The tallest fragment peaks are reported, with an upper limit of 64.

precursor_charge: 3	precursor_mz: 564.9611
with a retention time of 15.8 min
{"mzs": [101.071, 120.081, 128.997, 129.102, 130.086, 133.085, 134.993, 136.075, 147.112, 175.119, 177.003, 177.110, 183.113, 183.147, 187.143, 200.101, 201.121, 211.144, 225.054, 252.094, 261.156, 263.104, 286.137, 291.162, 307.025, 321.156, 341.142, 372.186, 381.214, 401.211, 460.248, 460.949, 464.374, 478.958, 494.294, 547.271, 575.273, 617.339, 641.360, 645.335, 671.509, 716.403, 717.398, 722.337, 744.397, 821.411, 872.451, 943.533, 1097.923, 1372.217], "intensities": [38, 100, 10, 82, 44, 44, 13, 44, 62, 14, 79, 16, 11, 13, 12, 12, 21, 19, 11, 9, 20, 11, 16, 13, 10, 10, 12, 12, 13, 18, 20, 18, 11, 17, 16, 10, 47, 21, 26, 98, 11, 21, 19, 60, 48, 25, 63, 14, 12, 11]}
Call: [Acetyl]-TTRPFVQVFDAQNK
Chance of being right: 0.99
Also possible: none close
Modifications: acetylation on the N-terminus | Explained intensity: 58% | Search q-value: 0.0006
Annotation: [(147.112, "y1"), (261.156, "y2"), (460.248, "y4"), (575.273, "y5"), (722.337, "y6"), (821.411, "y7"), (401.211, "b3"), (645.335, "b5"), (744.397, "b6"), (872.451, "b7"), (129.102, "y1-H2O"), (130.086, "y1-NH3"), (372.186, "y3-NH3"), (617.339, "a5"), (716.403, "a6"), (200.101, "int(AQ)"), (101.071, "Q immonium"), (120.081, "F immonium")]

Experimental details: Organisms in this study: Dictyostelium discoideum and Salmonella enterica subsp. enterica serovar Typhimurium str. 14028S. The sample: fraction: gel slice 4. The digesting enzyme was trypsin. MS2 spectra: HCD, acquired on Q Exactive.